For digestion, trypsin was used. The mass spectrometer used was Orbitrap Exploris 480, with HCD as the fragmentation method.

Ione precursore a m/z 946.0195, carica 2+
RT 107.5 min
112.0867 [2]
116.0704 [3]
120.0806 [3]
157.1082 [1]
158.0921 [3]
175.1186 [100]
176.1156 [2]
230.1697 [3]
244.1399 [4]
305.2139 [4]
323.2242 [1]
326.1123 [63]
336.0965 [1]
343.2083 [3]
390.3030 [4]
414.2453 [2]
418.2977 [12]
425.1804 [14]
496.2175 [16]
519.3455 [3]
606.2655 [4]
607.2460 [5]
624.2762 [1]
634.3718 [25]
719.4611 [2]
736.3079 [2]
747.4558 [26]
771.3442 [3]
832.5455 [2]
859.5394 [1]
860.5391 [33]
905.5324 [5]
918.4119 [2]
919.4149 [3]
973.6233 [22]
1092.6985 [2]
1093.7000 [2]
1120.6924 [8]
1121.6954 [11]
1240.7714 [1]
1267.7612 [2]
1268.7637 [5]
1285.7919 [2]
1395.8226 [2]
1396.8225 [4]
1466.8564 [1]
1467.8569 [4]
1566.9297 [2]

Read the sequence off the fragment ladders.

Charge 2+ and m/z 946.0195 put the neutral mass of the precursor at 1890.024 Da.

Reading the y ions from the C-terminus, with water plus a proton (19.018) as the start:
y1 175.1186: +156.1008 = R
y2 326.1123: +150.9937 = C(+47.98)
y3 425.1804: +99.0681 = V
y4 496.2175: +71.0371 = A
y5 624.2762: +128.0587 = Q
y6 771.3442: +147.0680 = F
y7 918.4119: +147.0677 = F
Beyond the last y ion, up to the whole peptide (MH+): 972.62 = a gap, left open

b series, N-terminal end first, starting from the mass of a proton (1.007):
b1 418.2977: +417.2904 = L/I with the terminal +304.21
b2 519.3455: +101.0478 = T
b3 634.3718: +115.0263 = D
b4 747.4558: +113.0840 = L/I
b5 860.5391: +113.0833 = L/I
b6 973.6233: +113.0842 = L/I
b7 1120.6924: +147.0691 = F
b8 1267.7612: +147.0688 = F
b9 1395.8226: +128.0614 = Q
b10 1466.8564: +71.0338 = A
Taking water and the last b ion from MH+ leaves 406.16 = a gap, left open

So the match is [TMTpro]-ITDIIIFFQAVC[Trioxidation]R, and its mass works out to 1890.025 Da. The masses do not tell L from I, so that choice is not read from the ladders.

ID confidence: 90%
Matched peaks: y_1+ (175.1186), y_2+ (326.1123), b_5+ (860.5391), b_4+ (747.4558), b_3+ (634.3718), b_6+ (973.6233), y_4+ (496.2175), y_3+ (425.1804), b_1+ (418.2977), b_7+ isotope (1121.6954), b_7+ (1120.6924), y_5-NH3+ (607.2460), a_1+ (390.3030), tag ion (305.2139), y_6+ (771.3442), b_2+ (519.3455), y_7+ isotope (919.4149), imm F (120.0806), y_1-NH3+ (158.0921), a_5+ (832.5455), y_7+ (918.4119), a_4+ (719.4611), b_8+ (1267.7612), a_7+ isotope (1093.7000), b_9+ (1395.8226), imm R-NH3 (112.0867), a_7+ (1092.6985), b_10+ (1466.8564), y_5+ (624.2762), y_1-H2O+ (157.1082)